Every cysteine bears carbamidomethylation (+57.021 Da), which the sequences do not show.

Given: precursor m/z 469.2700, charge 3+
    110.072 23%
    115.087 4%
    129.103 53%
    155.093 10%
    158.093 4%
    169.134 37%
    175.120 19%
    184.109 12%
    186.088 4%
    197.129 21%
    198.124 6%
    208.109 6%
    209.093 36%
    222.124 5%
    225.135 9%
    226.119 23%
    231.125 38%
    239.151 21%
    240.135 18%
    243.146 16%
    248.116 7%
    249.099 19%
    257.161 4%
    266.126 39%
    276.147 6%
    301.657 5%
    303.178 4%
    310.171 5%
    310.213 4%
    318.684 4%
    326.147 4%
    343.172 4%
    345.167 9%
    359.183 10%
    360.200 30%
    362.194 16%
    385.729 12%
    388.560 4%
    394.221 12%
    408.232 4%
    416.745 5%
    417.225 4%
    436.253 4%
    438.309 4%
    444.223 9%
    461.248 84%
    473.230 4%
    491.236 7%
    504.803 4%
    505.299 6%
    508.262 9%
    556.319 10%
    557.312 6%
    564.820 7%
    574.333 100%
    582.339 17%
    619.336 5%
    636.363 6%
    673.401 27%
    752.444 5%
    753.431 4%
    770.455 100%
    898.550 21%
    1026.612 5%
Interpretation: NKHQKPVLTGQR - very likely
Mods: none
Molecular formula: C60H104N22O17
Matched intensity: 76%
Cleavages seen: 10 of 11
Residues the ladder does not order: N1-K2
Annotation: 110.072 is H immonium; 158.093 is y1-NH3; 169.134 is int(PV-CO); 175.120 is y1; 186.088 is int(GQ); 197.129 is int(PV); 222.124 is y4-H2O++; 225.135 is b2-H2O; 226.119 is b2-NH3; 231.125 is y4++; 243.146 is b2; 257.161 is int(QK); 266.126 is int(HQ); 303.178 is y2; 310.171 is b5-NH3++; 310.213 is int(PVL); 318.684 is b5++; 343.172 is y3-NH3; 360.200 is y3; 362.194 is b3-H2O; 385.729 is y7++; 388.560 is y10+++; 394.221 is int(KHQ); 408.232 is b7-NH3++; 416.745 is b7++; 438.309 is int(KPVL); 444.223 is y4-NH3; 461.248 is y4; 491.236 is b4-NH3; 504.803 is y9-H2O++; 505.299 is y9-NH3++; 508.262 is b4; 556.319 is y5-H2O; 557.312 is y5-NH3; 574.333 is y5; 582.339 is y10++; 619.336 is b5-NH3; 636.363 is b5; 673.401 is y6; 752.444 is y7-H2O; 753.431 is y7-NH3; 770.455 is y7; 898.550 is y8; 1026.612 is y9

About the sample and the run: Source species: Homo sapiens. Cleaved with trypsin. Note that fragmentation was by HCD.